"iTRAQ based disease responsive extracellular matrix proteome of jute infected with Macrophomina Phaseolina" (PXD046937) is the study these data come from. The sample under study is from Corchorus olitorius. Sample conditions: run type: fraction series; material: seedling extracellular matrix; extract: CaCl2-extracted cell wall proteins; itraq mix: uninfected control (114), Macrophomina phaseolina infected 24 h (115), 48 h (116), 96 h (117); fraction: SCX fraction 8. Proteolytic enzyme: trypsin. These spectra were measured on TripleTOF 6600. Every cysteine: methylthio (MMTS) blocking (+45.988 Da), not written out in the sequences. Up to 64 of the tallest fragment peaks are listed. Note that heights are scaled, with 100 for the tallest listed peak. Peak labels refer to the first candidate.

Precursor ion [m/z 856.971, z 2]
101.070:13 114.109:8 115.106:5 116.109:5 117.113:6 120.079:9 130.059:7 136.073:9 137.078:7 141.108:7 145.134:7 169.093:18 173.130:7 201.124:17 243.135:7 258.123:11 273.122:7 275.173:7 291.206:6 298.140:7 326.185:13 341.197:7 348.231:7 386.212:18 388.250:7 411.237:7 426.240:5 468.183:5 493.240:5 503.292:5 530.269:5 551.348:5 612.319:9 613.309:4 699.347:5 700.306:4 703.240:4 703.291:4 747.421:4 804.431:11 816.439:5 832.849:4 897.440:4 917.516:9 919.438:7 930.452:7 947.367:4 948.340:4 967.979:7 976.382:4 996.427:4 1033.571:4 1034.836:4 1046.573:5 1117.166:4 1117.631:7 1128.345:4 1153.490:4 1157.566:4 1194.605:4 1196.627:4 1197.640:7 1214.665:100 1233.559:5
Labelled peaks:
* 101.070 = immonium Q
* 173.130 = a2+
* 201.124 = b2+
* 273.122 = SGQ internal
* 298.140 = PAE internal
* 386.212 = b4+
* 503.292 = y4+
* 747.421 = y6+
* 804.431 = y7+
* 917.516 = y8+
* 1046.573 = y9+
* 1117.631 = y10+
* 1196.627 = y11-H2O+
* 1197.640 = y11-NH3+
* 1214.665 = y11+
Interpretation: LSGQIPAELGMLSQLR
Confidence in the match: 0.99
Calculated monoisotopic mass: 1711.9291 Da | Cleavages seen: 9 of 15 | Organism: Corchorus olitorius | Precursor neutral mass: 1711.927 Da | Order taken from the database: L1-S2, G3-Q4, M11-L12, S13-R16